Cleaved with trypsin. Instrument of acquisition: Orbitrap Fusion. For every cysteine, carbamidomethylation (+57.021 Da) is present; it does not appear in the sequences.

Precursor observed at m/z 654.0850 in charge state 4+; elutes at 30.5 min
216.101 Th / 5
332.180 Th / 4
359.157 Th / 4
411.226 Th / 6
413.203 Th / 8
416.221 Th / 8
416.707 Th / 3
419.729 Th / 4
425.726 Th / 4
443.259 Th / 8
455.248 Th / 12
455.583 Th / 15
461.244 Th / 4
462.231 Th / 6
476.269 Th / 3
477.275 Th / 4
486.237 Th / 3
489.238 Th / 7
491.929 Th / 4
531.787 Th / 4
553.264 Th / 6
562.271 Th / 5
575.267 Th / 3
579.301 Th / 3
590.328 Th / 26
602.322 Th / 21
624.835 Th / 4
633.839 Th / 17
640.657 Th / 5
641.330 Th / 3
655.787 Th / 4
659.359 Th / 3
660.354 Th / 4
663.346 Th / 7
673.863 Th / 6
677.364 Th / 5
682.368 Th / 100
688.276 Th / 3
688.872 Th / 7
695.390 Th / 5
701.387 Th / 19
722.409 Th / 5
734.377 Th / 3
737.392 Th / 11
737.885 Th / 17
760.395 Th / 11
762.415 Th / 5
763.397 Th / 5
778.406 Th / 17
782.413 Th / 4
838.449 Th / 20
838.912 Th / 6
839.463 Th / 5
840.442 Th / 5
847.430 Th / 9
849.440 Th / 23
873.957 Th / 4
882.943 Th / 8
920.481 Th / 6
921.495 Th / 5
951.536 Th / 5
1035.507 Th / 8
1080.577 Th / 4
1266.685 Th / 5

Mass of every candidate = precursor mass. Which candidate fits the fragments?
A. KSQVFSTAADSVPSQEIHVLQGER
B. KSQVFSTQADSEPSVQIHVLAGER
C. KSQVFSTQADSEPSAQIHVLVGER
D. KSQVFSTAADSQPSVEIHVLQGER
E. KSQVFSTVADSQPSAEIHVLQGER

Choice D, KSQVFSTAADSQPSVEIHVLQGER. In terms of matched b and y ions, the counts are 17 for A, 4 for B, 4 for C, 21 for D and 12 for E.

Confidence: 0.99
Fragment ions:
TAAD internal: 359.157
PSVE internal: 413.203
b(8)-H2O(2+): 416.221
b(8)-NH3(2+): 416.707
y(7)(2+): 419.729
b(4): 443.259
y(12)(3+): 455.248
y(12)(3+) iso1: 455.583
SQVF internal: 462.231
y(8)(2+): 476.269
y(4): 489.238
y(9)-H2O(2+): 531.787
b(11)-NH3(2+): 553.264
b(5): 590.328
y(5): 602.322
y(11)-H2O(2+): 624.835
y(11)(2+): 633.839
PSVEIH internal: 663.346
b(6): 677.364
y(12)(2+): 682.368
y(6): 701.387
y(13)-H2O(2+): 737.392
y(13)-NH3(2+): 737.885
b(7)-H2O: 760.395
b(7): 778.406
y(7): 838.449
y(15)-NH3(2+): 838.912
y(15)(2+): 847.430
b(8): 849.440
y(16)(2+): 882.943
b(9): 920.481
y(8): 951.536
b(10): 1035.507
y(9): 1080.577
y(11): 1266.685